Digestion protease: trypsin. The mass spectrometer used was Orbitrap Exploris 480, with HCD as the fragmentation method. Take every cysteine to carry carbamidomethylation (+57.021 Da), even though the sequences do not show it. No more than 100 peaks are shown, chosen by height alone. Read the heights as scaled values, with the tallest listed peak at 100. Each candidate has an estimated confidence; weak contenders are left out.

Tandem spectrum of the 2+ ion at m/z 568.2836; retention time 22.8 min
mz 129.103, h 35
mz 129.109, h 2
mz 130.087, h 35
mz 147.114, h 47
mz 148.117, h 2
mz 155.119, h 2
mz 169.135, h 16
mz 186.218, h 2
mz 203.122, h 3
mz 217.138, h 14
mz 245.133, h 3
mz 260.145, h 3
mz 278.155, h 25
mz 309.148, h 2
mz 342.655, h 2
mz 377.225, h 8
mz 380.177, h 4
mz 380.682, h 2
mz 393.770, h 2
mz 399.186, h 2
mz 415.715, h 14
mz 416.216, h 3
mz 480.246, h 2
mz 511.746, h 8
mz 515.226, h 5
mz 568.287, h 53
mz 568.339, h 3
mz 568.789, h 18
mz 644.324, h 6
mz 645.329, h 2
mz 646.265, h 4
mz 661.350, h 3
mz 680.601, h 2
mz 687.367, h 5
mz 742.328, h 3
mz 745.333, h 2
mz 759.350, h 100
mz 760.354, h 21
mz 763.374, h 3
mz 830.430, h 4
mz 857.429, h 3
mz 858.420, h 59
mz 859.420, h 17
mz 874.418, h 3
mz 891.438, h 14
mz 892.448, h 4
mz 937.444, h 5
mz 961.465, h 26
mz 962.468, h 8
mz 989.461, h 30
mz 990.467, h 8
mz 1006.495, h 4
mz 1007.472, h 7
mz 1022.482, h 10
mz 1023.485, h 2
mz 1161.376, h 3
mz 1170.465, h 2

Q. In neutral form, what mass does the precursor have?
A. With 1.00728 as the proton mass, (m/z − 1.00728) × 2 = 1134.553 Da.

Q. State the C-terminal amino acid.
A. Residue: lysine (K).

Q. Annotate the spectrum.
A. 147.11 y(1), 278.16 y(2), 377.23 y(3), 763.37 y(6), 891.44 y(7), 1022.48 y(8), 511.75 y(8)(2+), 245.13 b(2), 644.32 b(5), 759.35 b(6), 380.18 b(6)(2+), 858.42 b(7), 989.46 b(8), 129.10 y(1)-H2O, 130.09 y(1)-NH3, 260.15 y(2)-H2O, 874.42 y(7)-NH3, 742.33 b(6)-NH3, 217.14 a(2), 830.43 a(7), 961.47 a(8), 568.29 parent(2+), 515.23 internal-QRDD, 148.12 y(1) M+1, 380.68 b(6)(2+) M+1, 568.79 parent(2+) M+1, 645.33 b(5) M+1, 760.35 b(6) M+1, 859.42 b(7) M+1, 892.45 y(7) M+1, 962.47 a(8) M+1, 990.47 b(8) M+1, 1023.49 y(8) M+1

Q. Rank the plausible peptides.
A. LMQRDDVMK [0.99]

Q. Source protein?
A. Eukaryotic translation initiation factor 3 subunit E (LOC113502235, A0A7E5WFR3), residues 97 to 105.

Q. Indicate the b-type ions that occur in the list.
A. b2, b5, b6, b7 and b8.